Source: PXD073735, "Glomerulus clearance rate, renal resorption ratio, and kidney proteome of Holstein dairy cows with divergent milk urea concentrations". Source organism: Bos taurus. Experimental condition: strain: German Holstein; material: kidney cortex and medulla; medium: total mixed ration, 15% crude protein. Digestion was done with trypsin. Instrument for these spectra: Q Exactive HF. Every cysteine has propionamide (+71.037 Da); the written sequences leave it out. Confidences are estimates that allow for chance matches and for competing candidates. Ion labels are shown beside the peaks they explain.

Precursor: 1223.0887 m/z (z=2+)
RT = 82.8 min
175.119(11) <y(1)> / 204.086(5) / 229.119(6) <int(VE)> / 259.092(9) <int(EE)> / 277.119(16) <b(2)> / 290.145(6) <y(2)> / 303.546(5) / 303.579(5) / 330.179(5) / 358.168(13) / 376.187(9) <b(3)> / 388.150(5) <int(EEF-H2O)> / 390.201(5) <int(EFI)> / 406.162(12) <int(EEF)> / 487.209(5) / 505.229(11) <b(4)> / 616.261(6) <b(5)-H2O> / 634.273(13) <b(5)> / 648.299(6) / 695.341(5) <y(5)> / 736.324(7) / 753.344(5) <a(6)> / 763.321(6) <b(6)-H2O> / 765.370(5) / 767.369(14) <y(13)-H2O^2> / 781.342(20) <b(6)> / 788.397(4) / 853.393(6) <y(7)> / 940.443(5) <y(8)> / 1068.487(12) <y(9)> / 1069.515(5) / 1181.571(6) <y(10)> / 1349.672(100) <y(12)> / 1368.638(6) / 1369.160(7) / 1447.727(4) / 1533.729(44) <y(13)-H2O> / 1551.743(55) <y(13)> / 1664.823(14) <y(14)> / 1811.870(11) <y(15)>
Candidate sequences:
  EFVEEFIW(ox)PAIQSSALYEDR [90%]
PTMs: oxidation on W8 | Calculated mass: 2444.1536 Da | Error: +3.8 ppm | Share of listed intensity explained: 83% | Residues the ladder does not order: E1-F2, P9-A10, S14-A15, L16-E18